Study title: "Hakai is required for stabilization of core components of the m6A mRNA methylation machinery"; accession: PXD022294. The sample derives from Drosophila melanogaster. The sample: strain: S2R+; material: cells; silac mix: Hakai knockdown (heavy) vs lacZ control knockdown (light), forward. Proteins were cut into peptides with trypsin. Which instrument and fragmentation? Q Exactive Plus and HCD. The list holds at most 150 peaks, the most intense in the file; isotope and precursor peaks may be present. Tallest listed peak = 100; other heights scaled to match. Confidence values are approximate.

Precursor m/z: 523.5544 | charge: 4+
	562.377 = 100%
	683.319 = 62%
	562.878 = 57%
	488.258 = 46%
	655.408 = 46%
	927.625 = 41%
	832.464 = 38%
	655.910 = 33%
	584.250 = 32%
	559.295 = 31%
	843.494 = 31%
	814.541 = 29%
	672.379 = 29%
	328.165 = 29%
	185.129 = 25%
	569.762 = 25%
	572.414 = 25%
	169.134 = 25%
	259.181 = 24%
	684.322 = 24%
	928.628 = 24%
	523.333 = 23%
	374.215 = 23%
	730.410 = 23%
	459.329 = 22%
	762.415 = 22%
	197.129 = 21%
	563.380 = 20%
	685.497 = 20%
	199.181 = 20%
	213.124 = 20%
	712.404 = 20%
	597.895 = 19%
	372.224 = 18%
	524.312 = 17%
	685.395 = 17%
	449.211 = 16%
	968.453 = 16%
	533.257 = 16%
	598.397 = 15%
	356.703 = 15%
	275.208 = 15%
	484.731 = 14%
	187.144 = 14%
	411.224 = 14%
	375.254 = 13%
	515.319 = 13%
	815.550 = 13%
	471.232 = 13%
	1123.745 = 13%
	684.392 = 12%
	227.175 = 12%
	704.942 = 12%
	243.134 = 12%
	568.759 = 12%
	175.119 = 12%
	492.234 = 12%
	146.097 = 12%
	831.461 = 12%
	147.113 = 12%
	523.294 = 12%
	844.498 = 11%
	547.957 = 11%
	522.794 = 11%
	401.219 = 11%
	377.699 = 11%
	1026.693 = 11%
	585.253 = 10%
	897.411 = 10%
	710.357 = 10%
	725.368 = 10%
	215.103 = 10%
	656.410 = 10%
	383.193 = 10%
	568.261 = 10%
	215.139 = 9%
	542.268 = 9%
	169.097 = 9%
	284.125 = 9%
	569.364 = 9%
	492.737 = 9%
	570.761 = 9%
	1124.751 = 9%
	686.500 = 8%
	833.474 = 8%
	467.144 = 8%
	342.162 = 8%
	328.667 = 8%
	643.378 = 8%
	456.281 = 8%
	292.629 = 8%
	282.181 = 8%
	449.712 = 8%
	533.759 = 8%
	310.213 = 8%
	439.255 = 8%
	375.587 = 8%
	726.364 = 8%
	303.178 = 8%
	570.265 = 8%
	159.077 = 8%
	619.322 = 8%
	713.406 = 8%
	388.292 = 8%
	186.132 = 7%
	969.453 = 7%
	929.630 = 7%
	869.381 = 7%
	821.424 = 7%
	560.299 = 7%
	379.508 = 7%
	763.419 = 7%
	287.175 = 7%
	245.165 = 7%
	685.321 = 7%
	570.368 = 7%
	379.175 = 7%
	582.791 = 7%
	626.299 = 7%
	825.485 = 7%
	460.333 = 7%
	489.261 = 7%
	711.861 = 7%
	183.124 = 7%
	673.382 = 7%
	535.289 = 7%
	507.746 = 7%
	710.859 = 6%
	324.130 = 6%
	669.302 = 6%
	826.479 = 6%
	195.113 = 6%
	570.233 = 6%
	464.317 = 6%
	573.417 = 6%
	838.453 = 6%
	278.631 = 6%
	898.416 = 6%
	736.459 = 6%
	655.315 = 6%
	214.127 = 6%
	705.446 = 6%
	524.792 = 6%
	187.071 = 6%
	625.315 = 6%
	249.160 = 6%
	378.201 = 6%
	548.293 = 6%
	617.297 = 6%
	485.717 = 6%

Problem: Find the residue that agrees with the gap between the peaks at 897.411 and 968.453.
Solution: The gap comes to 71.042. The residue that fits is alanine (A), residue mass 71.037.

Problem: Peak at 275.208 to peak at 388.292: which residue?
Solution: Observed difference: 113.084. Matching residue: leucine or isoleucine (L/I). Residue mass: 113.084.

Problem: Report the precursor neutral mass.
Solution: The neutral mass is 2090.188 Da, from (m/z − 1.00728) × 4.

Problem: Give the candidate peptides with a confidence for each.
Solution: IM[+15.9949]HGEVVDAPVLQ[+0.9840]ILAIKK (98%)

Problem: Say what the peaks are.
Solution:
y1 147.113
b2-CH4SO 197.129
y2 275.208
int(DAP) 284.125
b5 2+ 292.629
int(PVL) 310.213
int(HGE) 324.130
b6 2+ 342.162
y10 3+ 375.254
y10 3+ 13C 375.587
int(VDAP) 383.193
y3 388.292
int(PVLQ[+0.9840]) 439.255
b8 2+ 449.211
b8 2+ 13C 449.712
y4 459.329
y4 13C 460.333
y8 2+ 464.317
b9 2+ 484.731
b10 2+ 533.257
b10 2+ 13C 533.759
y10 2+ 562.377
y10 2+ 13C 562.878
y10 2+ 13C2 563.380
y5 572.414
y5 13C 573.417
b11 2+ 582.791
b5 584.250
b5 13C 585.253
y11 2+ 597.895
y11 2+ 13C 598.397
b6-CH4SO 619.322
y12 2+ 655.408
y12 2+ 13C 655.910
y12 2+ 13C2 656.410
b6 683.319
b6 13C 684.322
b6 13C2 685.321
y6 685.497
y6 13C 686.500
y13 2+ 704.942
y13 2+ 13C 705.446
y7 814.541
y7 13C 815.550
b8 897.411
b8 13C 898.416
y8 927.625
y8 13C 928.628
y8 13C2 929.630
b9 968.453
b9 13C 969.453
y9 1026.693
y10 1123.745
y10 13C 1124.751